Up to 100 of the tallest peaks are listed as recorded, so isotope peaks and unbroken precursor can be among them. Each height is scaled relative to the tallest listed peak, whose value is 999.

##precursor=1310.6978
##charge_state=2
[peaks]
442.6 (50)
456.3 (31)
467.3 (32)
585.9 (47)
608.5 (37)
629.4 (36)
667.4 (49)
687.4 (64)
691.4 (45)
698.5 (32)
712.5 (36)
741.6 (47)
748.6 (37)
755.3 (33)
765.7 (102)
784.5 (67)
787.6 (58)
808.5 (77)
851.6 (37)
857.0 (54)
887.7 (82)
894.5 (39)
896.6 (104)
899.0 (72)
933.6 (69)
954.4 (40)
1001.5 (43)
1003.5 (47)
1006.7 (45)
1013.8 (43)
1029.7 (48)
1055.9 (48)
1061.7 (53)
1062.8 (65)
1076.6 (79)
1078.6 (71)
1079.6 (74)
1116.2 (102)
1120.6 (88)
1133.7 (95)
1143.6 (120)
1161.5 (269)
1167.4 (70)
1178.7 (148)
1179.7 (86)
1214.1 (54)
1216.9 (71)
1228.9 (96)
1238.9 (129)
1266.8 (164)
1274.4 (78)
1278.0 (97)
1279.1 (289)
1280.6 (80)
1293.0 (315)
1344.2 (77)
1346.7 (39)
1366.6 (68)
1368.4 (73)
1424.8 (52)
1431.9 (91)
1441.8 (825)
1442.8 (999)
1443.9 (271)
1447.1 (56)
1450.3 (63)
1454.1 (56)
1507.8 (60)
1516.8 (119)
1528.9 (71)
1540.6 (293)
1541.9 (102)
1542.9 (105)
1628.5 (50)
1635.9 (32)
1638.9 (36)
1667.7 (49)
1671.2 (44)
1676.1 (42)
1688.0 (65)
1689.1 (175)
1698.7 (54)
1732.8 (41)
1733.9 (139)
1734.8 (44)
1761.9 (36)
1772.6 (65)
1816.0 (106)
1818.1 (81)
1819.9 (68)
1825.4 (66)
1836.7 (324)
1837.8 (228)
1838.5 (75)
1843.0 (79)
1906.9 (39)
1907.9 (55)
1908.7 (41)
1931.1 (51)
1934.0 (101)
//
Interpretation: unknown
Measured neutral mass: 2619.381 Da

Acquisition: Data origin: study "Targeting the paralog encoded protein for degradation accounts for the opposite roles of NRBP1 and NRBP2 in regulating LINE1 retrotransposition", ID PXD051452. The specimen is from Homo sapiens. Conditions of this sample: strain: MCF-7; material: cells; extract: immunoprecipitate, in-gel trypsin digest. The proteins were cleaved with trypsin. MS2 resolution: low (0.5 m/z tolerance).